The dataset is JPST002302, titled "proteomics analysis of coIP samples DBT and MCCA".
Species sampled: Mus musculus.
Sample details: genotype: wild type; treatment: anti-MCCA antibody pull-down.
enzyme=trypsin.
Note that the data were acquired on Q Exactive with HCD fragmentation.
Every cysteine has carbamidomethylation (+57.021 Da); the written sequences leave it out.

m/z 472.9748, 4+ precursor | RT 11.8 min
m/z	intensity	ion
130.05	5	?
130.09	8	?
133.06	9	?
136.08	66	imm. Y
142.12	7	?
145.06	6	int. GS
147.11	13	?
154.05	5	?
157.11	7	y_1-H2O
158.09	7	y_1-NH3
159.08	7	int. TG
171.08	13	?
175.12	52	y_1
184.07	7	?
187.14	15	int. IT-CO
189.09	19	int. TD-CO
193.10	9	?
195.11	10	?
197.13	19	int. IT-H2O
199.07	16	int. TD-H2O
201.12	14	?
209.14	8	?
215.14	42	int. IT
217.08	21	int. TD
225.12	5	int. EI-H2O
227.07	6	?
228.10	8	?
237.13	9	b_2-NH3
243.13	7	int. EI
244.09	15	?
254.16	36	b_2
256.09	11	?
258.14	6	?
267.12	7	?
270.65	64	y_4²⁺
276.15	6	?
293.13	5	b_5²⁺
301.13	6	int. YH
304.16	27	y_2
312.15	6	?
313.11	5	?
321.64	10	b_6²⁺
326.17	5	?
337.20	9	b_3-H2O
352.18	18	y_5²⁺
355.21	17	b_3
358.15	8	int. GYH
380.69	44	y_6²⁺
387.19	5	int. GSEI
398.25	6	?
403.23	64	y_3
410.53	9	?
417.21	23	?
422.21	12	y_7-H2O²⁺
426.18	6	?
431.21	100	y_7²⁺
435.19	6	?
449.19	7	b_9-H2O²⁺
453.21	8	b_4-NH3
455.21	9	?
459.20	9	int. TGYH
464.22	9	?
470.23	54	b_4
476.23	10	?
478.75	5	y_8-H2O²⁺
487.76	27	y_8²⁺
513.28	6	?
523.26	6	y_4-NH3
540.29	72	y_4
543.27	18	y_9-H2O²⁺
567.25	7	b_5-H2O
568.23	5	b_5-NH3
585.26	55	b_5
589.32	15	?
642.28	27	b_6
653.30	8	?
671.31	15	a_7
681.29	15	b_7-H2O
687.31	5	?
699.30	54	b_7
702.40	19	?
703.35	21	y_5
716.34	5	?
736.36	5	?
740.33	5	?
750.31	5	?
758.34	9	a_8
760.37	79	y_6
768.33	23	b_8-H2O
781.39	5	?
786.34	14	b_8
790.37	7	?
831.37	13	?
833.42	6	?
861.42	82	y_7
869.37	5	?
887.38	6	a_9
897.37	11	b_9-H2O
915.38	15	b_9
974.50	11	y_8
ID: RPTDDGGSEITGYHVER
Confidence: secure
Next best: none close
Mass error: -0.5 ppm | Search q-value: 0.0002 | Protein match: Titin (Ttn, A2ASS6) | Residues: 22383-22399 | Taxon: Mus musculus | Precursor neutral mass: 1887.870 Da